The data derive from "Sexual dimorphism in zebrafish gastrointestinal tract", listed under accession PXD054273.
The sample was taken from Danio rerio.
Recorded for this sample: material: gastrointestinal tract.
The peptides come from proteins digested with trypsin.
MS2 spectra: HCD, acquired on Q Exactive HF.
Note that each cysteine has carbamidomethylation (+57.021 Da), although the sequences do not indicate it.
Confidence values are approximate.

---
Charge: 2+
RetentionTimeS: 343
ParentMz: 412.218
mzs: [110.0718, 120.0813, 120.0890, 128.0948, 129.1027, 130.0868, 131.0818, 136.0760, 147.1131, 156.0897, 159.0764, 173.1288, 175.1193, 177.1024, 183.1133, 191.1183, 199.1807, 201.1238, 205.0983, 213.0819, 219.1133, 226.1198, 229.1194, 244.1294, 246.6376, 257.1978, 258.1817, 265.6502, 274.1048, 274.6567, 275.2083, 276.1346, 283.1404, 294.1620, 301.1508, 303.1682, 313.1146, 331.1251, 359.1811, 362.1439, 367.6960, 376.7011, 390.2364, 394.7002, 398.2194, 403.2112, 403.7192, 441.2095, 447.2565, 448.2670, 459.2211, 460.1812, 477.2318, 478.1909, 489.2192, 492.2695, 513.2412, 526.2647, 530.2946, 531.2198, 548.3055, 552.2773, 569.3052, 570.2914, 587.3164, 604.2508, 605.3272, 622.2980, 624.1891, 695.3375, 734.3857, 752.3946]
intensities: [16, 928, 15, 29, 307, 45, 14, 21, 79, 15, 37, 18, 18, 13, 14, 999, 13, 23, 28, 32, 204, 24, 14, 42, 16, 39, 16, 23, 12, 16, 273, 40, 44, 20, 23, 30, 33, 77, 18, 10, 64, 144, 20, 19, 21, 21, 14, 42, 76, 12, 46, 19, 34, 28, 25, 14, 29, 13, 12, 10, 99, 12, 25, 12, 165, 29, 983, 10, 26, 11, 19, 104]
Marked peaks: 147.1131 y1, 275.2083 y2, 390.2364 y3, 447.2565 y4, 548.3055 y5, 274.6567 y5^2, 605.3272 y6, 303.1682 y6^2, 752.3946 y7, 376.7011 y7^2, 219.1133 b2, 276.1346 b3, 129.1027 y1-H2O, 130.0868 y1-NH3, 257.1978 y2-H2O, 258.1817 y2-NH3, 530.2946 y5-H2O, 265.6502 y5-H2O^2, 587.3164 y6-H2O, 294.1620 y6-H2O^2, 734.3857 y7-H2O, 367.6960 y7-H2O^2, 531.2198 b6-H2O, 191.1183 a2, 403.2112 p-H2O^2, 131.0818 internal GT-CO, 159.0764 internal GT, 177.1024 internal FG-CO, 205.0983 internal FG, 244.1294 internal DK, 274.1048 internal TGD, 301.1508 internal GDK, 331.1251 internal GTGD, 120.0813 imm(F)
Assignment: AFGTGDKK (99%)
Modifications: none
Chemical formula: C36H58N10O12
Explained intensity: 86%
Cleavages seen: 7 of 7
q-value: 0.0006
Protein match: Integrin beta (itgb1b, Q3YAA0)
Position in protein: 648-655
Organism: Danio rerio
Order taken from the database: none